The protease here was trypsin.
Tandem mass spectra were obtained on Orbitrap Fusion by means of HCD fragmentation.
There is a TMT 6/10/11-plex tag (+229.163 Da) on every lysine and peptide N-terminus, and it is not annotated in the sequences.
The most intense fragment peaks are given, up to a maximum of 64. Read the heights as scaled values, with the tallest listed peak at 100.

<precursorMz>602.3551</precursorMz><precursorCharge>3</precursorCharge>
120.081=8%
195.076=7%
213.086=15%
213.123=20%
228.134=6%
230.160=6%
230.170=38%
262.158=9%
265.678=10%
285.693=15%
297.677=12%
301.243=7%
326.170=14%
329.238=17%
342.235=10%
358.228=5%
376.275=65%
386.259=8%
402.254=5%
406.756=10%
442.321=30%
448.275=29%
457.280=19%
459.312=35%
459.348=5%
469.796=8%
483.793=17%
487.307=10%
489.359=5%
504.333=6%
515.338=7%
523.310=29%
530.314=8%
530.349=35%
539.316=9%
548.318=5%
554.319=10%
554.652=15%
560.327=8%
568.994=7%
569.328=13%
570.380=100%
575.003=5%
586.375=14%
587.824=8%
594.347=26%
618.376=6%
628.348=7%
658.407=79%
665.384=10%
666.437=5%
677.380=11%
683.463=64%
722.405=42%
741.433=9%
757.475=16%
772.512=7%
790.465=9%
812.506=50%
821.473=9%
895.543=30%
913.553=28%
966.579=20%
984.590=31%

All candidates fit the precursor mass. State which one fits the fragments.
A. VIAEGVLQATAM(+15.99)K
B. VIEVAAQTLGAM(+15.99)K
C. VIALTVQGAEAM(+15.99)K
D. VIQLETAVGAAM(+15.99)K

D = VIQLETAVGAAM(+15.99)K. Matching b and y ions: 7 for A, 8 for B, 7 for C and 15 for D.

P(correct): 99%
Labelled peaks: internal-AVG = 228.13, y2-CH4SO++ = 230.16, intact tag = 230.17, y2++ = 262.16, y3-CH4SO++ = 265.68, y3++ = 297.68, a1 = 301.24, b1 = 329.24, y1 = 376.28, b2 = 442.32, y2-CH4SO = 459.31, y2 = 523.31, y3-CH4SO = 530.35, b3 = 570.38, y3 = 594.35, y5-CH4SO = 658.41, y4 = 665.38, b4-NH3 = 666.44, b4 = 683.46, y5 = 722.41, y6-CH4SO = 757.48, b5 = 812.51, y6 = 821.47, b6-H2O = 895.54, b6 = 913.55, b7-H2O = 966.58, b7 = 984.59